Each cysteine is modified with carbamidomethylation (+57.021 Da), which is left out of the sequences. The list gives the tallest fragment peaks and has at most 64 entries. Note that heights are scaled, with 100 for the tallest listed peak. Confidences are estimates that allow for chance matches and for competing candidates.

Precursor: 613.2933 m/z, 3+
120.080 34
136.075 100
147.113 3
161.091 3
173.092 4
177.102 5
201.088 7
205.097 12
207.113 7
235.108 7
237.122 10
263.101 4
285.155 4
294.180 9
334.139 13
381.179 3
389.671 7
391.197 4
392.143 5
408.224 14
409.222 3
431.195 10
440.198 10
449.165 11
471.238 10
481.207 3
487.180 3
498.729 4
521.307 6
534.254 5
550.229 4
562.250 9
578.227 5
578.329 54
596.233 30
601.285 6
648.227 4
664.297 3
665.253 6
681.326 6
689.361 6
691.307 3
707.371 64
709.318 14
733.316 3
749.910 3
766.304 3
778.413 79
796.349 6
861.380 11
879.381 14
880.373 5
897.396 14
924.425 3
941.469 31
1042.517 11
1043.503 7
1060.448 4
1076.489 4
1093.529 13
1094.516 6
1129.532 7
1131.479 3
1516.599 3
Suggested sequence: FGEFDISTYAEGLNFK (prob. 99%)
Elemental formula: C86H120N18O27 | Monoisotopic mass: 1836.8570 Da | Error: +0.6 ppm | Source protein: Elongator complex protein 1 (elp1, O59704) | Neutral mass: 1836.858 Da | Order not fixed by the main ion series: F1-G2
Fragment ions:
- 120.08: F immonium
- 136.08: Y immonium
- 147.11: y1
- 173.09: int(AE-CO)
- 177.10: a2
- 201.09: int(AE)
- 205.10: b2
- 207.11: int(YA-CO)
- 235.11: int(YA)
- 263.10: int(FD)
- 285.16: int(GLN)
- 294.18: y2
- 334.14: b3
- 391.20: y3-NH3
- 392.14: int(EFD)
- 408.22: y3
- 449.17: int(GEFD)
- 471.24: y8++
- 481.21: b4
- 521.31: y4
- 578.23: b5-H2O
- 578.33: y5
- 596.23: b5
- 681.33: a6
- 689.36: y6-H2O
- 691.31: b6-H2O
- 707.37: y6
- 709.32: b6
- 778.41: y7
- 796.35: b7
- 879.38: b8-H2O
- 897.40: b8
- 941.47: y8
- 1042.52: y9

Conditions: Taxon: Schizosaccharomyces pombe. Conditions of this sample: strain: h- cwf28-TAP::KanMX4; genotype: Cwf28 C-terminally TAP-tagged; material: tandem affinity purification eluate from cells; treatment: bait: Cwf28-TAP; medium: YE + 5S, 32 °C; extract: tandem affinity purification, tryptic digest. Peptides were produced with trypsin as the protease. For these measurements the instrument was LTQ Orbitrap Elite and fragmentation was done by HCD.